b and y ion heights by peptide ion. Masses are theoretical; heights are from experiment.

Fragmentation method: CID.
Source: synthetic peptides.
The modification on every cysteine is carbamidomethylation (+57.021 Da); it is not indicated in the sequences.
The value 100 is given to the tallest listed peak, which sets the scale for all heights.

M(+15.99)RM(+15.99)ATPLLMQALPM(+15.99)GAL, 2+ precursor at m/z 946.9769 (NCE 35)
m/z=304.144, I=1 "b2"
m/z=407.196, I=1 "y4"
m/z=451.179, I=1 "b3"
m/z=473.746, I=1 "b8^2+"
m/z=504.249, I=88 "y5"
m/z=522.216, I=2 "b4"
m/z=539.266, I=1 "b9^2+"
m/z=603.296, I=1 "b10^2+"
m/z=617.333, I=13 "y6"
m/z=623.264, I=19 "b5"
m/z=638.814, I=5 "b11^2+"
m/z=688.370, I=6 "y7"
m/z=695.356, I=2 "b12^2+"
m/z=720.317, I=2 "b6"
m/z=816.428, I=31 "y8"
m/z=817.400, I=13 "b14^2+"
m/z=833.401, I=11 "b7"
m/z=845.911, I=3 "b15^2+"
m/z=873.459, I=8 "y16^2+"
m/z=881.430, I=53 "b16^2+"
m/z=1060.553, I=7 "y10"
m/z=1077.525, I=14 "b9"
m/z=1173.637, I=2 "y11"
m/z=1205.584, I=11 "b10"
m/z=1270.690, I=21 "y12"
m/z=1276.621, I=15 "b11"
m/z=1371.737, I=3 "y13"
m/z=1389.705, I=100 "b12"
m/z=1442.775, I=1 "y14"
m/z=1486.758, I=1 "b13"
m/z=1589.810, I=1 "y15"
m/z=1633.793, I=1 "b14"

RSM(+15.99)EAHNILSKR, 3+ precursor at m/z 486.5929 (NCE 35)
m/z=152.111, I=1 "y2^2+"
m/z=175.119, I=34 "y1"
m/z=196.092, I=1 "b3^2+"
m/z=244.140, I=6 "b2"
m/z=252.169, I=2 "y4^2+"
m/z=260.613, I=1 "b4^2+"
m/z=296.131, I=2 "b5^2+"
m/z=303.214, I=27 "y2"
m/z=308.711, I=2 "y5^2+"
m/z=364.661, I=28 "b6^2+"
m/z=365.732, I=21 "y6^2+"
m/z=390.246, I=31 "y3"
m/z=391.176, I=7 "b3"
m/z=421.682, I=100 "b7^2+"
m/z=434.262, I=15 "y7^2+"
m/z=469.780, I=79 "y8^2+"
m/z=478.224, I=99 "b8^2+"
m/z=503.330, I=57 "y4"
m/z=520.218, I=26 "b4"
m/z=534.301, I=1 "y9^2+"
m/z=534.766, I=12 "b9^2+"
m/z=578.282, I=6 "b10^2+"
m/z=591.255, I=17 "b5"
m/z=616.414, I=29 "y5"
m/z=642.330, I=16 "b11^2+"
m/z=651.335, I=2 "y11^2+"
m/z=728.314, I=6 "b6"
m/z=730.457, I=40 "y6"
m/z=842.357, I=1 "b7"
m/z=867.516, I=1 "y7"
m/z=938.553, I=1 "y8"
m/z=955.441, I=1 "b8"
m/z=1068.526, I=1 "b9"
m/z=1155.557, I=1 "b10"

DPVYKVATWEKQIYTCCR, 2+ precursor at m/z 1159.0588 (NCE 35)
m/z=335.150, I=1 "y2"
m/z=475.219, I=2 "b4"
m/z=495.180, I=1 "y3"
m/z=595.298, I=1 "b10^2+"
m/z=596.228, I=3 "y4"
m/z=603.314, I=1 "b5"
m/z=629.289, I=1 "y9^2+"
m/z=659.346, I=1 "b11^2+"
m/z=702.382, I=3 "b6"
m/z=722.329, I=1 "y10^2+"
m/z=723.375, I=1 "b12^2+"
m/z=759.291, I=8 "y5"
m/z=772.853, I=1 "y11^2+"
m/z=773.419, I=2 "b7"
m/z=808.371, I=1 "y12^2+"
m/z=857.906, I=1 "y13^2+"
m/z=861.448, I=1 "b14^2+"
m/z=872.375, I=5 "y6"
m/z=874.467, I=2 "b8"
m/z=911.972, I=1 "b15^2+"
m/z=921.953, I=4 "y14^2+"
m/z=991.988, I=1 "b16^2+"
m/z=1000.434, I=8 "y7"
m/z=1003.485, I=10 "y15^2+"
m/z=1053.019, I=4 "y16^2+"
m/z=1060.546, I=2 "b9"
m/z=1072.003, I=2 "b17^2+"
m/z=1101.545, I=100 "y17^2+"
m/z=1128.529, I=15 "y8"

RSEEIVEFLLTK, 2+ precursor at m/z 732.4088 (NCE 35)
m/z=244.140, I=1 "b2"
m/z=248.160, I=24 "y2"
m/z=357.693, I=3 "b6^2+"
m/z=361.245, I=19 "y3"
m/z=373.183, I=8 "b3"
m/z=422.214, I=7 "b7^2+"
m/z=425.258, I=1 "y7^2+"
m/z=474.329, I=14 "y4"
m/z=481.800, I=4 "y8^2+"
m/z=495.748, I=21 "b8^2+"
m/z=502.226, I=16 "b4"
m/z=546.321, I=1 "y9^2+"
m/z=552.290, I=15 "b9^2+"
m/z=608.832, I=3 "b10^2+"
m/z=615.310, I=15 "b5"
m/z=621.397, I=34 "y5"
m/z=654.358, I=1 "y11^2+"
m/z=659.356, I=21 "b11^2+"
m/z=714.378, I=41 "b6"
m/z=750.440, I=16 "y6"
m/z=843.421, I=96 "b7"
m/z=849.508, I=8 "y7"
m/z=962.592, I=15 "y8"
m/z=990.489, I=77 "b8"
m/z=1091.635, I=8 "y9"
m/z=1103.573, I=100 "b9"
m/z=1216.657, I=98 "b10"
m/z=1220.677, I=3 "y10"
m/z=1307.709, I=6 "y11"
m/z=1317.705, I=26 "b11"

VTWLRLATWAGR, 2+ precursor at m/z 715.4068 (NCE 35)
m/z=201.123, I=1 "b2"
m/z=232.140, I=3 "y2"
m/z=303.178, I=9 "y3"
m/z=331.174, I=1 "y6^2+"
m/z=385.240, I=3 "b6^2+"
m/z=387.203, I=7 "b3"
m/z=465.767, I=6 "y8^2+"
m/z=471.282, I=3 "b8^2+"
m/z=489.257, I=24 "y4"
m/z=500.287, I=6 "b4"
m/z=522.309, I=10 "y9^2+"
m/z=564.322, I=3 "b9^2+"
m/z=590.305, I=47 "y5"
m/z=615.349, I=19 "y10^2+"
m/z=628.351, I=7 "b11^2+"
m/z=656.388, I=35 "b5"
m/z=661.342, I=60 "y6"
m/z=665.873, I=10 "y11^2+"
m/z=769.472, I=9 "b6"
m/z=774.426, I=100 "y7"
m/z=840.509, I=30 "b7"
m/z=930.527, I=2 "y8"
m/z=941.557, I=25 "b8"
m/z=1043.611, I=2 "y9"
m/z=1127.636, I=23 "b9"
m/z=1198.673, I=29 "b10"
m/z=1229.690, I=1 "y10"
m/z=1255.695, I=42 "b11"